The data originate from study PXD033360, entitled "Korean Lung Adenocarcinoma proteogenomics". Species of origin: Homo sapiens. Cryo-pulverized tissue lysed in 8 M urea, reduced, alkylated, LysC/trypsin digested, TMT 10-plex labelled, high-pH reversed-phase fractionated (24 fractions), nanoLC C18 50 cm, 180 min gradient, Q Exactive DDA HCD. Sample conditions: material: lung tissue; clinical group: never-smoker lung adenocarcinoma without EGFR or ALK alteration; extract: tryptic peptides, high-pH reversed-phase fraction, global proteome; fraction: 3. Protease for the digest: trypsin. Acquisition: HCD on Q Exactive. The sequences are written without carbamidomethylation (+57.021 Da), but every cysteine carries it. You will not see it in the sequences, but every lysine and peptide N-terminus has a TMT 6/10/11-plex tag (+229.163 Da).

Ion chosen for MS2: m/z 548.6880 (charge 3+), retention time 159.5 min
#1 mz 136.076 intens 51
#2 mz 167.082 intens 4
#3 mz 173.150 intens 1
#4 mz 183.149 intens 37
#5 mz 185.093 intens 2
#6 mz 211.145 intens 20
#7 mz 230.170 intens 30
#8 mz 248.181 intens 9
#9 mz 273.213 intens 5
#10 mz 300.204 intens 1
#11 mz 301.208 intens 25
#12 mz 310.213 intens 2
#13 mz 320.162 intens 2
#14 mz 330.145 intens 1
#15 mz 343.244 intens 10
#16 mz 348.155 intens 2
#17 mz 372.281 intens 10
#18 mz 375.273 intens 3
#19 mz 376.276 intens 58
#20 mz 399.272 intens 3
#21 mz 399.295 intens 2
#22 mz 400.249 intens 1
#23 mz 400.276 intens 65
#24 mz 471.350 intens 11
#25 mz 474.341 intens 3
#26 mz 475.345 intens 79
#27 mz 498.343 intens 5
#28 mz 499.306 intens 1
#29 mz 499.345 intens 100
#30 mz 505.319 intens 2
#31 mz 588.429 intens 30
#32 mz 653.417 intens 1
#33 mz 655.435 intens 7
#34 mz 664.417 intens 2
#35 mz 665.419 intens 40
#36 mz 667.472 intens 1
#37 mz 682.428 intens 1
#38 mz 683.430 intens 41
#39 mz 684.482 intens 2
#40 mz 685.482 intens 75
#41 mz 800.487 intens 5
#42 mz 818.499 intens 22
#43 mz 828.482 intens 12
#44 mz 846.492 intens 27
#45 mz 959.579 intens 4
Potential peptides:
* AVVPSYIPLVK - 99%
Modified residues: only the fixed ones; Elemental formula: C74[13C]8H136N14[15N]2O18; Error: -0.4 ppm; Bonds covered: 9 of 10; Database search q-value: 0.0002; From protein: Oxygen-dependent coproporphyrinogen-III oxidase, mitochondrial (CPOX, P36551); Position in protein: 360-370; Taxon: Homo sapiens; Neutral mass: 1643.042 Da; Order not fixed by the main ion series: P4-S5
Assignments:
imm. Y	136.076
internal-PS-H2O	167.082
internal-IP-CO	183.149
internal-PS	185.093
internal-IP	211.145
intact tag	230.170
a1	273.213
b1	301.208
internal-PLV	310.213
internal-PSY-H2O	330.145
y4^2	343.244
internal-PSY	348.155
a2	372.281
y1	376.276
b2	400.276
a3	471.350
y2	475.345
b3	499.345
y3	588.429
a5	655.435
b5-H2O	665.419
y4-H2O	667.472
b5	683.430
y4	685.482
a6	818.499
b6-H2O	828.482
b6	846.492
b7	959.579